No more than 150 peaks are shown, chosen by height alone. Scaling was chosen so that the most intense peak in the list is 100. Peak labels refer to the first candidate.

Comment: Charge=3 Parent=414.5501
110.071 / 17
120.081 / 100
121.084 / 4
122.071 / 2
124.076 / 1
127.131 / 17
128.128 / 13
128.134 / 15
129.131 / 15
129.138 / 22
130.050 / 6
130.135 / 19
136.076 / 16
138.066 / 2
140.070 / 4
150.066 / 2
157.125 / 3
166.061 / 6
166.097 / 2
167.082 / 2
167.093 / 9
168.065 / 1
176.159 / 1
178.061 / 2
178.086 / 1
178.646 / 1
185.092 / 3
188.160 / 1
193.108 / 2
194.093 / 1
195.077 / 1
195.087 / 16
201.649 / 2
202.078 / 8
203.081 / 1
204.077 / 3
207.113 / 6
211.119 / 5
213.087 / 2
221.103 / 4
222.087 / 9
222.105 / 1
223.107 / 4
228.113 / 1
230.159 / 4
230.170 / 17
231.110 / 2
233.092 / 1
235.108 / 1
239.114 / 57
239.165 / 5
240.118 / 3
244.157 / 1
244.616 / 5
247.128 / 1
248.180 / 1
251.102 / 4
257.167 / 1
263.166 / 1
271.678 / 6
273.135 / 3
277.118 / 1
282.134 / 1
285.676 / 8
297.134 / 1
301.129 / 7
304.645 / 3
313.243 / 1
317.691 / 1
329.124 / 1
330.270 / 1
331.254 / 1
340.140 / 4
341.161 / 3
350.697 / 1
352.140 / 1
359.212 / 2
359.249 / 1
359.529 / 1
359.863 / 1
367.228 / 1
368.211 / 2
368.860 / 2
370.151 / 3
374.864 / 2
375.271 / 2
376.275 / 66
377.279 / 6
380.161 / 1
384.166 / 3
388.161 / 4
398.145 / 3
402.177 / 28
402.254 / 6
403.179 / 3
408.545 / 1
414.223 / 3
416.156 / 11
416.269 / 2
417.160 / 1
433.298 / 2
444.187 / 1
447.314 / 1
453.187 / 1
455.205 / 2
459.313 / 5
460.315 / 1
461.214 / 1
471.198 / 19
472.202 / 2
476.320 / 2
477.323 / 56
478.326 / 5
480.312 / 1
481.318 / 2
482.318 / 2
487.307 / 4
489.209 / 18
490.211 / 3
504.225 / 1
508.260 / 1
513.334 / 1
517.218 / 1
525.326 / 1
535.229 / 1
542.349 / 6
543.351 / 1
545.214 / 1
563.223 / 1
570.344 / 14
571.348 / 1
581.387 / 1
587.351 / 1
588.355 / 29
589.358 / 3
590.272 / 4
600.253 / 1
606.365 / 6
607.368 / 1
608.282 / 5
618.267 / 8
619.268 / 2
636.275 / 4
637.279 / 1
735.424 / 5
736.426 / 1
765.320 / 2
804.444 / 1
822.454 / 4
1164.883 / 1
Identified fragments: 120.081: Imm-F | 376.275: y1 | 239.114: b2 | 477.323: y2 | 588.355: y3-H2O | 402.177: b3 | 129.138: reporter | 130.135: reporter | 471.198: b4-H2O | 489.209: b4 | 127.131: reporter | 230.170: tag ion | 110.071: Imm-H | 136.076: Imm-Y | 129.131: reporter | 128.134: reporter | 128.128: reporter | 618.267: b5-H2O | 301.129: internal HY | 606.365: y3 | 377.279: y1 iso1 | 207.113: internal SF-CO | 211.119: a2 | 478.326: y2 iso1 | 239.165: y2 2+ | 459.313: y2-H2O | 608.282: a5 | 735.424: y4-H2O | 223.107: internal YS-CO | 388.161: internal HYS | 121.084: Imm-F iso1 | 636.275: b5 | 221.103: b2-H2O | 822.454: y5-H2O | 230.159: y2-H2O 2+ | 251.102: internal YS | 273.135: internal HY-CO | 384.166: b3-H2O | 403.179: b3 iso1 | 240.118: b2 iso1 | 589.358: y3-H2O iso1 | 490.211: b4 iso1 | 370.151: internal HYS-H2O | 472.202: b4-H2O iso1 | 619.268: b5-H2O iso1 | 765.320: b6 | 222.105: b2-H2O iso1 | 461.214: a4 | 359.249: y1-NH3 | 235.108: internal SF | 277.118: internal FE | 233.092: internal YS-H2O | 460.315: y2-H2O iso1 | 408.545: precursor-H2O 3+ | 637.279: b5 iso1 | 535.229: internal HYSF | 736.426: y4-H2O iso1 | 607.368: y3 iso1
Shortlist:
* THYSFETK(tmt)	high, 99%
PTMs: a TMT 6/10/11-plex tag on K8; Chemical formula: C54[13C]4H85N12[15N]O17; Mass error: -0.5 ppm; Share of listed intensity explained: 73%; Bond coverage: 6 of 7; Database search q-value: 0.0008; From protein: SusC/RagA family TonB-linked outer membrane protein (EU348_04210, A0A411DJ50); Position in protein: 171-178; Neutral mass: 1240.628 Da

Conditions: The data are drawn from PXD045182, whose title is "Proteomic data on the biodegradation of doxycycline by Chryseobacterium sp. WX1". The sample comes from Chryseobacterium sp. P567. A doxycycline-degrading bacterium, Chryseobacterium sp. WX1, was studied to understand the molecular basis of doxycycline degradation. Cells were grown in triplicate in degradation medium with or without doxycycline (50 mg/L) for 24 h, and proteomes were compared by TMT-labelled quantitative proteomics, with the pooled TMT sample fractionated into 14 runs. The sample: strain: WX1; material: cells; time: 24 h; medium: doxycycline degradation medium. The enzyme used for digestion was trypsin. Fragmentation by HCD; spectra measured on Orbitrap Exploris 480.